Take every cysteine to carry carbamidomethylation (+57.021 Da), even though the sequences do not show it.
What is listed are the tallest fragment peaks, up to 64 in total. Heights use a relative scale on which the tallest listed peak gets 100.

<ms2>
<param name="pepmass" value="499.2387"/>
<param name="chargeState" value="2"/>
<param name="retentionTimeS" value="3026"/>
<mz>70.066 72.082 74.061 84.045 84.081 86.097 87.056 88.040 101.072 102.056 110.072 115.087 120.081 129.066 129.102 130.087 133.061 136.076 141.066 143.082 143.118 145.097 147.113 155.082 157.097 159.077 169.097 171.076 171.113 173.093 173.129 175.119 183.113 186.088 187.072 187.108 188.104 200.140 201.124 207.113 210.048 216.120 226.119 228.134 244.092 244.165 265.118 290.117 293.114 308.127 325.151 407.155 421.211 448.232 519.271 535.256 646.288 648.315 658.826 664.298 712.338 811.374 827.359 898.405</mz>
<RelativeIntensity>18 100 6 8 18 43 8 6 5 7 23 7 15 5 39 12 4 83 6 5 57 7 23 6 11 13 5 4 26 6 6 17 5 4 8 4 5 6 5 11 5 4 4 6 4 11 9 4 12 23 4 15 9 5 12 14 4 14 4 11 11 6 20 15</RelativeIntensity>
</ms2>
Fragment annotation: y1 +K 147.113; y4 +N[Deamidated]LC 535.256; y5 +E 664.298; y6 +Y 827.359; y7 +A 898.405; b2 +VA 171.113; y1-H2O 129.102; y1-NH3 130.087; y2-NH3 290.117; y5-H2O 646.288; a2 143.118; internal-YE-CO 265.118; internal-YE 293.114; immonium V 72.082; immonium E-H2O 84.045; immonium K-NH3 84.081; immonium L/I 86.097; immonium E 102.056; immonium Y 136.076
Match: VAYEN[Deamidated]LCK, 75%

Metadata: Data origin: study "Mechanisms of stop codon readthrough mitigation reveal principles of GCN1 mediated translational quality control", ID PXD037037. Organisms in this study: Caenorhabditis elegans and Homo sapiens. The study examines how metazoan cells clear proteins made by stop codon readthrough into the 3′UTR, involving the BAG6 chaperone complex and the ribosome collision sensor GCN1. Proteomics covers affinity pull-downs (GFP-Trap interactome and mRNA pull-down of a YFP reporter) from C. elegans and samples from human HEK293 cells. Enzyme: trypsin. Peptides were fragmented with HCD and the spectra were recorded on Q Exactive HF.